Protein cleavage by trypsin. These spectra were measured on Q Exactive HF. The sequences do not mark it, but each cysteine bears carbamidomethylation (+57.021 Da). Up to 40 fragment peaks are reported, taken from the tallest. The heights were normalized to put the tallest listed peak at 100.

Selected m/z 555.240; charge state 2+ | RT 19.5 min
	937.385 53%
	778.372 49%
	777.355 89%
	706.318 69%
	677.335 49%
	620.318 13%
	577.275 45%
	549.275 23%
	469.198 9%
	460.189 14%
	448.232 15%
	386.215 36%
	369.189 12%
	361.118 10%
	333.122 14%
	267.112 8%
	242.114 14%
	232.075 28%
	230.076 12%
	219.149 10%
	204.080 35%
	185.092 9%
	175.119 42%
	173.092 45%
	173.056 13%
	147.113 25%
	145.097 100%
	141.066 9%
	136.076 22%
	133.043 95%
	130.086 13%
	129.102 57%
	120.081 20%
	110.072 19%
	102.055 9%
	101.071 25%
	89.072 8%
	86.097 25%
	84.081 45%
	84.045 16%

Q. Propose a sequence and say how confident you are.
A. TACAEECIR
ID confidence: 99%

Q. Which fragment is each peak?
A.
- immonium E-18, 84.045
- immonium L/I, 86.097
- immonium E, 102.055
- immonium C(cam), 133.043
- a2, 145.097
- b2, 173.092
- y1, 175.119
- internal AC-28, 204.080
- internal AC, 232.075
- b3, 333.122
- internal CAE, 361.118
- y3, 448.232
- y7-18(2+), 460.189
- y7(2+), 469.198
- y4, 577.275
- y5, 706.318
- y6, 777.355
- y7, 937.385

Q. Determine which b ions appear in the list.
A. b2 and b3.

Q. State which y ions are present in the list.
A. y1, y3, y4, y5, y6 and y7.

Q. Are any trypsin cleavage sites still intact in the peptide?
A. No.